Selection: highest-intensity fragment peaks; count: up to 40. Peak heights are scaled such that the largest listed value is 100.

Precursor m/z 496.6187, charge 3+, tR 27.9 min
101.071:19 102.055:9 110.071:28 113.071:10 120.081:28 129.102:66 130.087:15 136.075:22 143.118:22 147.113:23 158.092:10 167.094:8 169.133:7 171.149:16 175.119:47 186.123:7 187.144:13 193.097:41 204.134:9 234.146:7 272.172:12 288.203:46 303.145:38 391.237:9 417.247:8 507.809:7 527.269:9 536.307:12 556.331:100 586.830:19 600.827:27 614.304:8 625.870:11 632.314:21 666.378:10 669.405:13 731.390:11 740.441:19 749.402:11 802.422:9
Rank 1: [+57.0215]-YRPGTVALREIR (confidence 0.70)
Observed mass: 1486.834 Da
Identified fragments:
E immonium: 102.055
Y immonium: 136.075
y1-NH3: 158.092
y1: 175.119
a1: 193.097
y2: 288.203
y3: 417.247
y9 2+: 507.809
b9 2+: 536.307
y10 2+: 556.331
b10 2+: 600.827
b5-H2O: 614.304
y11-NH3 2+: 625.870
b5: 632.314
y5-NH3: 669.405
b6: 731.390
y6-NH3: 740.441
b7: 802.422

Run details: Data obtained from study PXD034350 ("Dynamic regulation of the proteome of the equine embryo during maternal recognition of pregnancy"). The sample was prepared from Equus caballus. The study examines how the proteome and transcriptome of the equine embryo change during maternal recognition of pregnancy. Embryos were collected by uterine flushing from mares on days 10 to 13 after ovulation, and proteins were compared mainly between small (≤5 mm) and large (≥7 mm) embryos. Recorded for this sample: material: embryo (conceptus). Enzyme used for proteolysis: trypsin. These are HCD spectra acquired on Q Exactive HF.